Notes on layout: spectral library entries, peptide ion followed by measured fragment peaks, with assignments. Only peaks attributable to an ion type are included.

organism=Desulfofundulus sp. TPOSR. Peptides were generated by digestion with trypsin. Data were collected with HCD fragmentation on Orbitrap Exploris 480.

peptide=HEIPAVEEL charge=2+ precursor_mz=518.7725
102.055 100 imm E
110.072 13 imm H
132.102 64 y1
169.099 4 PA internal
201.125 2 VE-CO internal
229.120 10 VE internal
231.099 7 EE-CO internal
239.130 3 b4^2
241.083 22 EE-H2O internal
243.135 82 y2-H2O
249.100 3 b2-H2O
259.094 20 EE internal
261.146 8 y2
267.110 39 b2
268.168 5 PAV internal
274.648 2 b5^2
300.156 2 AVE internal
324.181 3 b6^2
352.201 2 a3
358.161 3 VEE internal
362.184 38 b3-H2O
372.178 6 y3-H2O
380.194 89 b3
381.251 2 IPAV internal
388.703 3 b7^2
390.190 2 y3
397.210 12 PAVE internal
411.225 2 EIPA internal
477.249 2 b4
526.250 8 PAVEE internal
530.282 2 b5-H2O
548.285 89 b5
619.359 15 a6
629.347 4 b6-H2O
639.339 2 y6-H2O
647.354 83 b6
748.401 9 a7
776.397 64 b7
877.447 4 a8
887.427 2 b8-H2O
905.442 24 b8
Probability: 0.99